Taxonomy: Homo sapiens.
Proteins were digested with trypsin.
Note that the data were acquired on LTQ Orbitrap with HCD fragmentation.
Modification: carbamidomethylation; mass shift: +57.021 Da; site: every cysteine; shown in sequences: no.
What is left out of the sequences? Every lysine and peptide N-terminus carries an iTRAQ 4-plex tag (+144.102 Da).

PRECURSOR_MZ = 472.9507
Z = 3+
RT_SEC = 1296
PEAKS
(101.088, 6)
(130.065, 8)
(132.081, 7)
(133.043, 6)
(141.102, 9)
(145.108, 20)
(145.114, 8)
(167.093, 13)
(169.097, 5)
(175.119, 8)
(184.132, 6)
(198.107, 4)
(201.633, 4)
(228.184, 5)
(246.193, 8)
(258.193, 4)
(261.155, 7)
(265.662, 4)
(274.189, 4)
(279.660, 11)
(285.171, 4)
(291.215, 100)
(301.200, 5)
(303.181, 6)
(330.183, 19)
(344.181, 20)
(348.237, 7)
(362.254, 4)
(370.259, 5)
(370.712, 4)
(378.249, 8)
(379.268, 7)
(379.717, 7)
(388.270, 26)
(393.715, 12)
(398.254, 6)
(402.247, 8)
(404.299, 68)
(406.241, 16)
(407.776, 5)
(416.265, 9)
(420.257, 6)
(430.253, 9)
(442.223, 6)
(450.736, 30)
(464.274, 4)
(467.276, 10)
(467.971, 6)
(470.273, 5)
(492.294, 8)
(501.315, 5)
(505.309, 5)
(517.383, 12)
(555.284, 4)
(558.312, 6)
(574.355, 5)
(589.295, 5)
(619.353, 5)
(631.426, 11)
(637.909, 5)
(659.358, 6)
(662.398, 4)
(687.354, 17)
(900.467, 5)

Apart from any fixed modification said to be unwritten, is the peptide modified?
No, there is none to report.

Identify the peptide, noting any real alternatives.
REQEVNILK (confidence 99%)

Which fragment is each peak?
whole tag at 145.108, y1-NH3 at 274.189, b3++ at 279.660, y1 at 291.215, b4++ at 344.181, b5++ at 393.715, y2 at 404.299, b2 at 430.253, b6-NH3++ at 442.223, b6++ at 450.736, precursor-NH3+++ at 467.276, y3 at 517.383, b3 at 558.312, y4 at 631.426, a4 at 659.358, b4 at 687.354, b6 at 900.467

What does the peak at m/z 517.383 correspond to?
For m/z 517.383, the assignment is y3: the last 3 residues (ILK), charge 1+.

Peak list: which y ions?
y1, y2, y3 and y4.

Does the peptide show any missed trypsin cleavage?
1 (after R1).